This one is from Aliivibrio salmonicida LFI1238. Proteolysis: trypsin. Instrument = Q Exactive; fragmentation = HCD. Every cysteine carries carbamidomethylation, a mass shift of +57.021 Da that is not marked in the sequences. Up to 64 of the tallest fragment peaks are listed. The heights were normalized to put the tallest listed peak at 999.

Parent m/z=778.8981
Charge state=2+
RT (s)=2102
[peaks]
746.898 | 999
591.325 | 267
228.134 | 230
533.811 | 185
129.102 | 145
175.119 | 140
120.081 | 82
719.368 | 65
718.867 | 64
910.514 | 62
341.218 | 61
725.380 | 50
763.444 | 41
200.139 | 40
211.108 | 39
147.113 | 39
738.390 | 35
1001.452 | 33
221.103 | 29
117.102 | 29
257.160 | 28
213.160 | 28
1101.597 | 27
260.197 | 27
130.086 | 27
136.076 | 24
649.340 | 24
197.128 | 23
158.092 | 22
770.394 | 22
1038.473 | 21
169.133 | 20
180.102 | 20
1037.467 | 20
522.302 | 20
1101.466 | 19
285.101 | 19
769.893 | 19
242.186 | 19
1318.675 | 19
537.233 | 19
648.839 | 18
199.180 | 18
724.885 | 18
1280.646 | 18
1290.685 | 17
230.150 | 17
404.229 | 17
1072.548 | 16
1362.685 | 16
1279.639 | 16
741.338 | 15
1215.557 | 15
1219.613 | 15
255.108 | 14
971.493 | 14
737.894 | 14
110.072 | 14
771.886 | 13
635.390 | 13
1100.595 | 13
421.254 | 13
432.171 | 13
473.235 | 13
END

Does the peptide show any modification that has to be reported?
Yes, the peptide is modified: oxidation on M2.

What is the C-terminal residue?
Arginine, R.

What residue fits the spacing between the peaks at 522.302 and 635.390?
The gap is 113.088, which matches leucine or isoleucine (L/I), residue mass 113.084.

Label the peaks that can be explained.
175.12 (y1 +R) | 421.25 (y3 +FV) | 522.30 (y4 +T) | 635.39 (y5 +L) | 763.44 (y7 +GA) | 910.51 (y8 +F) | 533.81 (y9++ +R) | 591.33 (y10++ +D) | 648.84 (y11++ +D) | 158.09 (y1-NH3) | 257.16 (y2-NH3) | 404.23 (y3-NH3) | 1279.64 (y11-NH3) | 197.13 (b2-CH4SO) | 971.49 (b9-CH4SO) | 1072.55 (b10-CH4SO) | 1219.61 (b11-CH4SO) | 1318.68 (b12-CH4SO) | 746.90 (precursor-CH4SO++) | 769.89 (precursor-H2O++) | 770.39 (precursor-NH3++) | 120.08 (imm. F) | 649.34 (y11++ iso1) | 1280.65 (y11-NH3 iso1)

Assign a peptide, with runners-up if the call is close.
IM(+15.99)DDRFGALTFVR
Reliability: 0.99
Other candidates: none close

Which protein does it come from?
Elongation factor G (fusA, B6ENH1), residues 314 to 326.

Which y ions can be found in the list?
y1, y3, y4, y5, y7, y8, y9, y10 and y11.

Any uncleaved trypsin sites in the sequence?
Missed after R5; count 1.